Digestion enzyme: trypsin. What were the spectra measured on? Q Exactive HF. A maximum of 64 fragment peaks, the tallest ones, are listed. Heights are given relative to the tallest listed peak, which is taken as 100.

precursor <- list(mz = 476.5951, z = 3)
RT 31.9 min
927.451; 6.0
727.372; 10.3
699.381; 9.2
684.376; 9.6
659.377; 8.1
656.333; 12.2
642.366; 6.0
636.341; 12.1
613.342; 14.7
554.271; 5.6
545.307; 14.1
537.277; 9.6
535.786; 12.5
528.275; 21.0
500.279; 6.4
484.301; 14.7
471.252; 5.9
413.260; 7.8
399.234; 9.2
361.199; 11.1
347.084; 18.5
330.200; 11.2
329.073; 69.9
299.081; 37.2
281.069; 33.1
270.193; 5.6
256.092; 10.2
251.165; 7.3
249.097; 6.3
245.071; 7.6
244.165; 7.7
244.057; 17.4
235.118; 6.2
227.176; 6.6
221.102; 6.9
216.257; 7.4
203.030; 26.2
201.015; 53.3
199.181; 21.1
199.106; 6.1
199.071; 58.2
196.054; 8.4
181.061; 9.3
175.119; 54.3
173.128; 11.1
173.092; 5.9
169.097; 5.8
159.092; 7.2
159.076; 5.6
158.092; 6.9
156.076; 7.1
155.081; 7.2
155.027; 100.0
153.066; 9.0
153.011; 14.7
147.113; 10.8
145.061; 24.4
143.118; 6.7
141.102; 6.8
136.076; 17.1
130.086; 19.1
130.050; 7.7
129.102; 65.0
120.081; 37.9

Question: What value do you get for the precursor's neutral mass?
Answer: 1426.763 Da [(m/z − 1.00728) × 3].

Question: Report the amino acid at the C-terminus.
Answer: R (arginine).

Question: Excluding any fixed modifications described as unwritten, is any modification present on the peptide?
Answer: No modifications to list.

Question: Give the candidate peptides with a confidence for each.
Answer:
- RLEEQAAEAVRR 99%

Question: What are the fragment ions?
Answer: 175.119 (y1), 251.165 (y4^2), 636.341 (y11^2), 270.193 (b2), 399.234 (b3), 528.275 (b4), 656.333 (b5), 727.372 (b6), 927.451 (b8), 158.092 (y1-17), 413.260 (y3-17), 484.301 (y4-17), 613.342 (y5-17), 684.376 (y6-17), 500.279 (a4), 699.381 (a6)

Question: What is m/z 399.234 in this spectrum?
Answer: m/z 399.234 is assigned as b3, that is, the first 3 residues (RLE), charge 1+.

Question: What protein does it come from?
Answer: Pre-mRNA-splicing factor cwc2 (cwc2, Q4WU07, Aspergillus fumigatus), residues 279 to 290; the same sequence is also encoded elsewhere (other genes: 7).